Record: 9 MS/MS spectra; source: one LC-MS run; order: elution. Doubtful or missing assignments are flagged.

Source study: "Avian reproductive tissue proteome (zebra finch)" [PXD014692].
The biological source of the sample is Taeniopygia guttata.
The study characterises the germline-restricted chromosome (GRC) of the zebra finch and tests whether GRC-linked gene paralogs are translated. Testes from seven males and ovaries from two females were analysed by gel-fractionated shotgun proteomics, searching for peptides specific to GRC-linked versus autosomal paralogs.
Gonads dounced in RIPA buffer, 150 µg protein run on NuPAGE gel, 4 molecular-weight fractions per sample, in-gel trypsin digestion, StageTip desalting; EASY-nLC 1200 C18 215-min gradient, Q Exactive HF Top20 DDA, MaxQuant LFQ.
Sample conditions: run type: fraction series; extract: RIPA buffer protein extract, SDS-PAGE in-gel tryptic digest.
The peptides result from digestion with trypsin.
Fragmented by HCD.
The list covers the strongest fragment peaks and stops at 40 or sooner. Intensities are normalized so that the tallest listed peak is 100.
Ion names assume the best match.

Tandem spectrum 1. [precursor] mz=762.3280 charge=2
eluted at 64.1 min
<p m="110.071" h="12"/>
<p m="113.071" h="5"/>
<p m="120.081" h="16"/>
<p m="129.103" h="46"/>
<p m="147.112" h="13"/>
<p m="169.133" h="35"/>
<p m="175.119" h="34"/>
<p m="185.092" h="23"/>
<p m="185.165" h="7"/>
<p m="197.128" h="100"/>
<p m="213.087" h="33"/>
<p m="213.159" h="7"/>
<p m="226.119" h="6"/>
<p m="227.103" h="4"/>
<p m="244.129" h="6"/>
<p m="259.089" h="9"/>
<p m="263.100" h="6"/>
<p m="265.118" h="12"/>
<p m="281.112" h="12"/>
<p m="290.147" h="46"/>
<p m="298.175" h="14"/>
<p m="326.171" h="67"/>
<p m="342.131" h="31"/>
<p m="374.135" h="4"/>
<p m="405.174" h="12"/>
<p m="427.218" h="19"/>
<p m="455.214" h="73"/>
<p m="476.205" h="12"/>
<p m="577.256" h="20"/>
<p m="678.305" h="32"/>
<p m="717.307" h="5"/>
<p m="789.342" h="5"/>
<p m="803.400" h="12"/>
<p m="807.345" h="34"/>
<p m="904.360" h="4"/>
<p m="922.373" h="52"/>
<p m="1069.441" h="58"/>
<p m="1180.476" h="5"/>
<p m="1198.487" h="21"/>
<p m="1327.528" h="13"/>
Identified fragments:
- y1 +R, 175.119
- y2 +D, 290.147
- y3 +D, 405.174
- y4 +A, 476.205
- y5 +T, 577.256
- y6 +T, 678.305
- y7 +E, 807.345
- y8 +D, 922.373
- y9 +F, 1069.441
- y10 +E, 1198.487
- y11 +E, 1327.528
- b2 +[Delta:H(2)C(2)]-LG, 197.128
- b3 +E, 326.171
- b4 +E, 455.214
- b6 +FD, 717.307
- y7-H2O, 789.342
- y8-H2O, 904.360
- y10-H2O, 1180.476
- a2, 169.133
- a3, 298.175
- a4, 427.218
- internal FD, 263.100
- immonium F, 120.081
Match: [Delta:H(2)C(2)]-LGEEFDETTADDR, probability 0.90
Monoisotopic mass: 1522.6423 Da; Bond coverage: 11 of 12; Residues whose order the peaks leave open: L1-G2

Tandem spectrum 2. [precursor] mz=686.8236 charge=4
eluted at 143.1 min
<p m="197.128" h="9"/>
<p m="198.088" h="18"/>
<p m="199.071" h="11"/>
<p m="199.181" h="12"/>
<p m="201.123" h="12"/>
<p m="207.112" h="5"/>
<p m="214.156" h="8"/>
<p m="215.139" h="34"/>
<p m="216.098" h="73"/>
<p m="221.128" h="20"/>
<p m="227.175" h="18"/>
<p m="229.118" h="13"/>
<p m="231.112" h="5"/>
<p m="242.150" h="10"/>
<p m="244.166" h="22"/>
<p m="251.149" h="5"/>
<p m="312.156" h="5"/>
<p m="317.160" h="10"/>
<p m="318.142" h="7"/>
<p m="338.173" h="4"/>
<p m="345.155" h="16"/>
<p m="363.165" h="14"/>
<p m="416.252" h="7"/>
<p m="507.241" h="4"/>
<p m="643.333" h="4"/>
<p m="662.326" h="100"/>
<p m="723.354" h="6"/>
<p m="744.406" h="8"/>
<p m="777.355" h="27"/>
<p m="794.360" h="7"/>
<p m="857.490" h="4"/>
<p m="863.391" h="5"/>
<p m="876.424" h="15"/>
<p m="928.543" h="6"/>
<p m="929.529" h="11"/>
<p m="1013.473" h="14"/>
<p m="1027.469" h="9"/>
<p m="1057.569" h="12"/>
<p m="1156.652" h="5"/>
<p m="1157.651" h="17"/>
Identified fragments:
- y5, 662.326
- y6 +D, 777.355
- y7 +V, 876.424
- y8 +H, 1013.473
- y8 2+, 507.241
- y12 2+, 794.360
- y16 2+, 1027.469
- b2 +NT, 216.098
- b3 +F, 363.165
- b2-H2O, 198.088
- b2-NH3, 199.071
- b3-H2O, 345.155
- internal LS, 201.123
- internal QL-CO, 214.156
- internal QL, 242.150
- internal LH, 251.149
- internal VDP, 312.156
Match: NTFSQLSELHC[Carbamidomethyl]DK[Carboxymethyl]LHVDPENFR, probability 0.40

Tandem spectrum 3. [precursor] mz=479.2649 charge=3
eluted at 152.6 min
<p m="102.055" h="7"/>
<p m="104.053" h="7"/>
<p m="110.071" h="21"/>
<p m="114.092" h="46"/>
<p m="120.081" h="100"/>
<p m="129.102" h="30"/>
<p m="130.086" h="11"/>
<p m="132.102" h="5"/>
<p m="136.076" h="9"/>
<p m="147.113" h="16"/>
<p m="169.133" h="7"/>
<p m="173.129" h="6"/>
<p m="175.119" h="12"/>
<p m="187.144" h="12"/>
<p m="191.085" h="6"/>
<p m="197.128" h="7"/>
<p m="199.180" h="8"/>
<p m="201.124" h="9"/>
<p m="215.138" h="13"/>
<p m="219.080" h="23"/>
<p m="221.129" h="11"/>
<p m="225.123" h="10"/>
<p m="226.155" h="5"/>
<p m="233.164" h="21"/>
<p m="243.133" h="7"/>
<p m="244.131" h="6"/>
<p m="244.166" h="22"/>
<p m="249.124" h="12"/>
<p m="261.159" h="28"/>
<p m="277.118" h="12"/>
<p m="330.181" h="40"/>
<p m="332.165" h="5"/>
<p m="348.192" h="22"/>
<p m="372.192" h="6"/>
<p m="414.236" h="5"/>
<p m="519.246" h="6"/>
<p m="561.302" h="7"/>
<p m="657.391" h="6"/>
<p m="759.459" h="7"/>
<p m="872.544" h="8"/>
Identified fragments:
- y1 +K, 147.113
- y2 +P, 244.166
- y6, 657.391
- b2 +[Acetyl]-VT, 243.133
- b4 +FE, 519.246
- y1-H2O, 129.102
- y1-NH3, 130.086
- y2-H2O, 226.155
- b2-H2O, 225.123
- b3-H2O, 372.192
- a1, 114.092
- a2, 215.138
- internal VP-CO, 169.133
- internal VP, 197.128
- internal TF-CO, 221.129
- internal LF-CO, 233.164
- internal DK, 244.131
- internal TF, 249.124
- internal LF, 261.159
- internal FE, 277.118
- internal ADKV, 414.236
- immonium E, 102.055
- immonium F, 120.081
Match: [Acetyl]-VTFELFADKVPK, probability 0.35

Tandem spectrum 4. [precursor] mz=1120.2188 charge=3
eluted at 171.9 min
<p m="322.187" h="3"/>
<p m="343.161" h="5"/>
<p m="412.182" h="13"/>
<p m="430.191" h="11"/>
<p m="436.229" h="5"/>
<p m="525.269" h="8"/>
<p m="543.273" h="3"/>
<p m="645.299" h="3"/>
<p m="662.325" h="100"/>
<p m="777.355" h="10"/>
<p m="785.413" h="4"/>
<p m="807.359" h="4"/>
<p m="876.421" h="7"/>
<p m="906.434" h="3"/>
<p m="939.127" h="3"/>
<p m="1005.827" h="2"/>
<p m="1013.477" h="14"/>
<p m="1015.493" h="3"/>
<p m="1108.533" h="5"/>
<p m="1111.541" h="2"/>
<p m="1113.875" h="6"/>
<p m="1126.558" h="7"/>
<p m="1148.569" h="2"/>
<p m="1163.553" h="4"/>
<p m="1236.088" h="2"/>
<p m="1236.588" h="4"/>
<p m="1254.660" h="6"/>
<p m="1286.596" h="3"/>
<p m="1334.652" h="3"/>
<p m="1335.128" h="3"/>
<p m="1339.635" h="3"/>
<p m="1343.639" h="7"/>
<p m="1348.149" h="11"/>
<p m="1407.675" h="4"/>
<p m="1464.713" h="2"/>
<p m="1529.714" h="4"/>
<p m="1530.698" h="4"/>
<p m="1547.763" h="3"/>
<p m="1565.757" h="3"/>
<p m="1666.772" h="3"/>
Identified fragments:
- y2 +FR, 322.187
- y3 +N, 436.229
- y5 +PE, 662.325
- y6 +D, 777.355
- y7 +V, 876.421
- y8 +H, 1013.477
- y9 +L, 1126.558
- y10 +K, 1254.660
- y12 +C[Carbamidomethyl]D, 1529.714
- y13 +H, 1666.772
- y20 2+, 1236.088
- y21 2+ +T, 1286.596
- y22 2+ +N, 1343.639
- y23 2+ +K, 1407.675
- b3 +NLD, 343.161
- b4 +S, 430.191
- b5 +I, 543.273
- b7 +KN, 785.413
- b23 2+, 1348.149
- y5-NH3, 645.299
- y22-NH3 2+, 1335.128
- b4-H2O, 412.182
- b5-H2O, 525.269
- b23-NH3 2+, 1339.635
- precursor-NH3 3+, 1113.875
- y20 2+ iso1, 1236.588
Match: NLDSIKNTFSQLSELHC[Carbamidomethyl]DKLHVDPENFR picked at isotope +2, probability 0.99
Formula: C145H226N42O48S; Monoisotopic mass: 3355.6255 Da; Bond coverage: 16 of 27; Residues whose order the peaks leave open: N1-D3, F9-L15, C17-D18, P24-E25, F27-R28

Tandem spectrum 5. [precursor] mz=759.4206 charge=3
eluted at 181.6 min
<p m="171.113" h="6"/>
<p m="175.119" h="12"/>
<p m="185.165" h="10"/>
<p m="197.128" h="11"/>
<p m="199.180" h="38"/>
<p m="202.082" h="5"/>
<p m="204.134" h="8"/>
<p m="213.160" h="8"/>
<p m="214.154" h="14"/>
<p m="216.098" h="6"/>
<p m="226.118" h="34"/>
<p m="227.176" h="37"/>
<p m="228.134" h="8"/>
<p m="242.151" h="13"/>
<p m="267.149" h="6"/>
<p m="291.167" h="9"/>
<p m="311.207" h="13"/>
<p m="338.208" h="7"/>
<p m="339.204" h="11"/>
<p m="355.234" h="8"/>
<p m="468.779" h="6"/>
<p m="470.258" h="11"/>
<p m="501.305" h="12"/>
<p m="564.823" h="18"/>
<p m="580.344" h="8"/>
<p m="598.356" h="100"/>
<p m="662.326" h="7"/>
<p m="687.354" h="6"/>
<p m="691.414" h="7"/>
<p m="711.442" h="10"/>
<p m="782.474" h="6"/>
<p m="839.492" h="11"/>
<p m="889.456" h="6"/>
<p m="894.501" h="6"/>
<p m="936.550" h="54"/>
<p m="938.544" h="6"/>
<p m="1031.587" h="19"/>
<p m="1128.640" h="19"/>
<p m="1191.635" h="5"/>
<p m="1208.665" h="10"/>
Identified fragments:
- y2 +GK, 204.134
- y3 +S, 291.167
- y5 +PL, 501.305
- y6 +P, 598.356
- y7 +L, 711.442
- y8 +A, 782.474
- y9 +G, 839.492
- y10 +P, 936.550
- y10 2+, 468.779
- b2 +QI, 242.151
- b3 +L, 355.234
- b9, 894.501
- b13, 1208.665
- y6-H2O, 580.344
- b3-NH3, 338.208
- b13-NH3, 1191.635
- a2, 214.154
- internal LG, 171.113
- internal IL-CO, 199.180
- internal SGG, 202.082
- internal NT, 216.098
- internal PGA, 226.118
- internal IL, 227.176
- internal PGAL, 339.204
Match: QILLGPNTGLSGGMPGALPPLSGK picked at isotope +1, probability 0.98
Formula: C101H171N27O30S; Monoisotopic mass: 2274.2406 Da; Bond coverage: 12 of 23; Residues whose order the peaks leave open: Q1-I2, L4-G9, L10-G13, P20-L21, G23-K24

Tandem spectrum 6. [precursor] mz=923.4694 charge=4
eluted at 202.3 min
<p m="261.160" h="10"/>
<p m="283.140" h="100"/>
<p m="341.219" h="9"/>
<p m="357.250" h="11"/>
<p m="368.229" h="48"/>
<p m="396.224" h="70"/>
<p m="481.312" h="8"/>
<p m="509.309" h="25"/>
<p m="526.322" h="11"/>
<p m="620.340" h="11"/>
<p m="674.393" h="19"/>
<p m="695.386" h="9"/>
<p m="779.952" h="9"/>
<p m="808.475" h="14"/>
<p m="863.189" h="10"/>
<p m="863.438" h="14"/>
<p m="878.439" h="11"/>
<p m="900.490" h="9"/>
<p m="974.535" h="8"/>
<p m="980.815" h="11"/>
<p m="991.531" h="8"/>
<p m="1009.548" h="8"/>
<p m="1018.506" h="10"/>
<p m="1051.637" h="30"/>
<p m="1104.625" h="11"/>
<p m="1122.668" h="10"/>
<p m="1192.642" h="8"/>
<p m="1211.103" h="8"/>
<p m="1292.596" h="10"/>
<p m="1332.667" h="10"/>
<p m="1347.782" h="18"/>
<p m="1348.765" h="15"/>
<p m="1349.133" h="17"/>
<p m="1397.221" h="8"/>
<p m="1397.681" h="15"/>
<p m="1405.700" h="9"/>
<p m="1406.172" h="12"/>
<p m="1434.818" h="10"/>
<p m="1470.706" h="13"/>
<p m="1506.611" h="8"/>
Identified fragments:
- y3 +IPK, 357.250
- y9, 1051.637
- y9 2+, 526.322
- y10 +A, 1122.668
- y12 +PQ, 1347.782
- y12 2+, 674.393
- y13 +S, 1434.818
- y16 2+ +HDI, 900.490
- y18 2+ +AF, 1009.548
- y23 2+, 1332.667
- y25 2+ +FE, 1470.706
- y25 3+, 980.815
- y26 3+ +I, 1018.506
- b6-H2O, 620.340
- internal PAN, 283.140
- internal NII, 341.219
- internal IPAN, 396.224
- internal PANII, 509.309
- internal PTHFLV, 695.386
Match: EIPANIIFEDEQ[Deamidated]C[Carbamidomethyl]LAFHDISPQAPTHFLVIPK, probability 0.65 or EIPANIIFEDEQC[Carbamidomethyl]LAFHDISPQAPTHFLVIPK picked at isotope +1, probability 0.20
Either deamidation, or the instrument picked a heavier isotope.

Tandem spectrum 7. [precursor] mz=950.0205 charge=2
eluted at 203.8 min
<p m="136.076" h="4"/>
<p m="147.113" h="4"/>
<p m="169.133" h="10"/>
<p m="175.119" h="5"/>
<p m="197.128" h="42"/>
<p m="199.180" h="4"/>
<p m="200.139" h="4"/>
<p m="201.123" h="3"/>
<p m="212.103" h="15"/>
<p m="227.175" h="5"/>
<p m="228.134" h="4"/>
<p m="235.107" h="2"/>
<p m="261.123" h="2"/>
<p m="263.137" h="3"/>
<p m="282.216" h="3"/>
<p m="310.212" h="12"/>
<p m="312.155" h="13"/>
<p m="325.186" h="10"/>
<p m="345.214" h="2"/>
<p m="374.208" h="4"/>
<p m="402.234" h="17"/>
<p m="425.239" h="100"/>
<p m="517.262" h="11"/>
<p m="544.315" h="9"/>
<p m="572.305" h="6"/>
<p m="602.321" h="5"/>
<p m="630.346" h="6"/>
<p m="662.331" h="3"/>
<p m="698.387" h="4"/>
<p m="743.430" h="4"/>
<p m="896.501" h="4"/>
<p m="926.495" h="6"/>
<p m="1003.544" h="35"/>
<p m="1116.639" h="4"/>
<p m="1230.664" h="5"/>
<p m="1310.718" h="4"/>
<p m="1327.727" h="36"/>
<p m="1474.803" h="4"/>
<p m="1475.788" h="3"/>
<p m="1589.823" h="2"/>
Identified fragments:
- y1 +K, 147.113
- y3 +PT, 345.214
- y4 +G, 402.234
- y5 +D, 517.262
- y6 +I, 630.346
- y7 +L, 743.430
- y9 +PY, 1003.544
- y10 +L, 1116.639
- y11 +N, 1230.664
- y12 +P, 1327.727
- y13 +F, 1474.803
- y14 +D, 1589.823
- b2 +[Delta:H(2)C(2)]-LG, 197.128
- b3 +L, 310.212
- b4 +D, 425.239
- b5 +F, 572.305
- a2, 169.133
- a3, 282.216
- a5, 544.315
- internal LI-CO, 199.180
- internal NL-CO, 200.139
- internal PN, 212.103
- internal LI, 227.175
- internal NL, 228.134
- internal PY, 261.123
- internal PNL, 325.186
- internal LPY, 374.208
- internal PYLID, 602.321
- internal PNLPYL, 698.387
- immonium Y, 136.076
Match: [Delta:H(2)C(2)]-LGLDFPNLPYLIDGPTK, probability 0.90
Monoisotopic mass: 1898.0190 Da; Bond coverage: 13 of 16; Residues whose order the peaks leave open: L1-G2, P9-Y10, P15-T16

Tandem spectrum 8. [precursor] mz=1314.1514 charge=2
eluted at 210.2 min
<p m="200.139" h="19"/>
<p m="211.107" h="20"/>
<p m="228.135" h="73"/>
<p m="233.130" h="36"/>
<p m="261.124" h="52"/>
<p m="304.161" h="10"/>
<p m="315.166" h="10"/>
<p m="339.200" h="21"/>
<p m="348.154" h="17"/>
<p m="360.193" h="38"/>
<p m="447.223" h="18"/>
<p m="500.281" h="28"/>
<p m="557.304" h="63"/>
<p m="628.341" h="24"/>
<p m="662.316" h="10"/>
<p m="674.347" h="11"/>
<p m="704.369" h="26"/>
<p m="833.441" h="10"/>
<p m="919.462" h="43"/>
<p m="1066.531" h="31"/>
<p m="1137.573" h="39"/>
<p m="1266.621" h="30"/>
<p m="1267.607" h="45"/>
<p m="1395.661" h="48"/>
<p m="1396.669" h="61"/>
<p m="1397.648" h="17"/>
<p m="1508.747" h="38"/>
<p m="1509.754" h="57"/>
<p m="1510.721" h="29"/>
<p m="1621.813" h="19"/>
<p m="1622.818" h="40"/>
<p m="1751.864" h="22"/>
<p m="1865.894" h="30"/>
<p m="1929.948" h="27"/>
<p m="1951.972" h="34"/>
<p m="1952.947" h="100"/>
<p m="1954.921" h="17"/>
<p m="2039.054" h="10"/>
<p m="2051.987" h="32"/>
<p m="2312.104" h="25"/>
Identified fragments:
- y2 +ER, 304.161
- y4 +PV, 500.281
- y5 +G, 557.304
- y6 +F, 704.369
- y8 +SQ, 919.462
- y9 +F, 1066.531
- y10 +A, 1137.573
- y11 +E, 1266.621
- y12 +E, 1395.661
- y13 +L, 1508.747
- y14 +L, 1621.813
- y16 +N[Deamidated]E, 1865.894
- y17 +S, 1952.947
- y18 +V, 2051.987
- y20 +PY, 2312.104
- b2 +NL, 228.135
- b3 +S, 315.166
- b6 +PYV, 674.347
- b2-NH3, 211.107
- a2, 200.139
- internal PY-CO, 233.130
- internal PY, 261.124
- internal SPY, 348.154
- internal PYV, 360.193
- internal SPYV, 447.223
- y12 iso1, 1396.669
- y13 iso1, 1509.754
- y14 iso1, 1622.818
Match: NLSPYVSN[Deamidated]ELLEEAFSQFGPVER picked at isotope +1, probability 0.90
Formula: C118H176N28O40; Monoisotopic mass: 2625.2599 Da; Bond coverage: 16 of 22; Residues whose order the peaks leave open: N1-L2, P4-Y5, N8-E9, S16-Q17, P20-V21, E22-R23

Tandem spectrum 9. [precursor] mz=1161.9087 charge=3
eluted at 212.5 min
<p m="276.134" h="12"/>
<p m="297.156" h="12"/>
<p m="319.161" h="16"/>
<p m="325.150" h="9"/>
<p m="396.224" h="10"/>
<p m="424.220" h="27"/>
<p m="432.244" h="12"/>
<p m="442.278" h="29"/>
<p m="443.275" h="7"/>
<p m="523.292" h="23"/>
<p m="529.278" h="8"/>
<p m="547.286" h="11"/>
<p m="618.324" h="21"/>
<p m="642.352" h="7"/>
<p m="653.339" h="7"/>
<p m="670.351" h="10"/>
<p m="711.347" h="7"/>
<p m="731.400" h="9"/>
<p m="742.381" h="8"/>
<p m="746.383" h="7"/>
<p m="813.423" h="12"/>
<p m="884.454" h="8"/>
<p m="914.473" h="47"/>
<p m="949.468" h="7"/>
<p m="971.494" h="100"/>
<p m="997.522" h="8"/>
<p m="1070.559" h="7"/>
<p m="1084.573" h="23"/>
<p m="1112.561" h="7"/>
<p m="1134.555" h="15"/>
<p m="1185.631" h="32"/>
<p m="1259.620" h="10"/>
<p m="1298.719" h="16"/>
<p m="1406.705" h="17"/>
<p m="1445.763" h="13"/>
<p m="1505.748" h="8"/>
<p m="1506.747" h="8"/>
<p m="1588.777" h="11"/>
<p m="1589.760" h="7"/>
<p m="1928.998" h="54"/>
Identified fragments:
- y3 +DGK, 319.161
- y4 +L, 432.244
- y5 +W, 618.324
- y6 +Q, 746.383
- y8 +PA, 914.473
- y9 +G, 971.494
- y10 +L, 1084.573
- y11 +T, 1185.631
- y12 +L, 1298.719
- y13 +F, 1445.763
- b6, 547.286
- b8 +LA, 731.400
- b10 +M[Oxidation]A, 949.468
- b12 +NA, 1134.555
- b6-H2O, 529.278
- b7-H2O, 642.352
- b12-CH4SO, 1070.559
- internal QF, 276.134
- internal PAQ, 297.156
- internal PAQWLD, 711.347
Match: FTGAGILAM[Oxidation]ANAGPDTNGSQFFLTLGPAQWLDGK picked at isotope +1, probability 0.70 or FTGAGILAM[Oxidation]ANAGPDTN[Deamidated]GSQFFLTLGPAQWLDGK, probability 0.20
Either deamidation, or the instrument picked a heavier isotope.